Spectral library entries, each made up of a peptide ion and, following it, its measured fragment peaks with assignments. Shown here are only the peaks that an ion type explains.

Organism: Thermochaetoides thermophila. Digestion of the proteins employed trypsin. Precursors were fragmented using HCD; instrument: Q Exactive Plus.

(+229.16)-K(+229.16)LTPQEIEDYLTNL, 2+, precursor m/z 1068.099
{136.075, 489} [immonium Y] {216.097, 342} [internal TN] {230.170, 559} [intact tag] {246.143, 208} [y(2)] {587.427, 522} [b(1)]
{634.901, 1084} [b(7)²⁺] {699.422, 1381} [b(8)²⁺] {700.509, 440} [b(2)] {712.312, 244} [internal PQEIED] {747.931, 401} [b(9)-H2O²⁺]
{748.430, 402} [b(9)-H2O²⁺ 13C] {756.935, 10000} [b(9)²⁺] {801.558, 1396} [b(3)] {829.461, 255} [b(10)-H2O²⁺] {838.467, 3311} [b(10)²⁺]
{895.008, 1041} [b(11)²⁺] {936.528, 514} [b(12)-H2O²⁺] {945.532, 358} [b(12)²⁺] {994.041, 522} [b(13)-NH3²⁺] {1026.672, 296} [b(5)]
{1155.713, 777} [b(6)] {1268.795, 289} [b(7)] {1397.831, 318} [b(8)] {1512.871, 578} [b(9)]
How sure: firm, 99%